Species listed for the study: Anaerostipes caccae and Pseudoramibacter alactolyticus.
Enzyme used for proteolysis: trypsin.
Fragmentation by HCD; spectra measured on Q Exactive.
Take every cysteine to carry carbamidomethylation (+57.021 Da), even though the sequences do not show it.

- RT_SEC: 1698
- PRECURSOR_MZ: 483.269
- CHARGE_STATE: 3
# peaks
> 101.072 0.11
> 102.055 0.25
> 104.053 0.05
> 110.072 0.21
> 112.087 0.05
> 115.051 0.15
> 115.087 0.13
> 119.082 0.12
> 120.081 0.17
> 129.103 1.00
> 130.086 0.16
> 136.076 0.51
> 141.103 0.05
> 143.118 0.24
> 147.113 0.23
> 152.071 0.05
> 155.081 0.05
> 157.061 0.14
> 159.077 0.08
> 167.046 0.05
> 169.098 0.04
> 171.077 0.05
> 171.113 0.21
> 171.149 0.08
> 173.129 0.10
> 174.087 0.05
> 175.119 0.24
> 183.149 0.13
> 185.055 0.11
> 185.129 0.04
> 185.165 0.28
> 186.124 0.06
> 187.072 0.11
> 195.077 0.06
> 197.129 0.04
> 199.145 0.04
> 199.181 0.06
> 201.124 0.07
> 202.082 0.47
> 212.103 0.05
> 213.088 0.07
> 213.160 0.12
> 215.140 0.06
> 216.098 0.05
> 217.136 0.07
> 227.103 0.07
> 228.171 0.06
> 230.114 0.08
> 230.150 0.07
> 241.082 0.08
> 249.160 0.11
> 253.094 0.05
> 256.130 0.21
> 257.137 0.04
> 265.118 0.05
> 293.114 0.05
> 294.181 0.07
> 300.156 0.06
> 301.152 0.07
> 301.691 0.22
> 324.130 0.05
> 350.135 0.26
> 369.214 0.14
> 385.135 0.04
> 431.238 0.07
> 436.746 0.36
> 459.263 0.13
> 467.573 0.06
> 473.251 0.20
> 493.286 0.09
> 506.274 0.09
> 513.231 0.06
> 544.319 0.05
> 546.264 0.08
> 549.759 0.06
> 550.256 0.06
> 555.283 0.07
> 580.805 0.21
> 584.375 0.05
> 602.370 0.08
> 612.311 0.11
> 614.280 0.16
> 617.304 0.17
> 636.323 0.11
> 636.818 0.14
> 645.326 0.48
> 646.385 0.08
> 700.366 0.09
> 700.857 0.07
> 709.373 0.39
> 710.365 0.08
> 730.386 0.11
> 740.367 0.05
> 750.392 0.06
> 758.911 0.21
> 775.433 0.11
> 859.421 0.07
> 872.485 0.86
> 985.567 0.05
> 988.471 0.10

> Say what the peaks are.
175.119 -> y1 +R, 646.385 -> y5, 775.433 -> y6 +E, 872.485 -> y7 +P, 436.746 -> y7++, 985.567 -> y8 +L, 493.286 -> y8++, 171.113 -> b2 +IG, 300.156 -> b3 +E, 143.118 -> a2, 350.135 -> int GEY, 102.055 -> imm. E, 112.087 -> imm. R-NH3, 136.076 -> imm. Y

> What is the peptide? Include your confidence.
{"IGEYLPEETKLR": 0.90}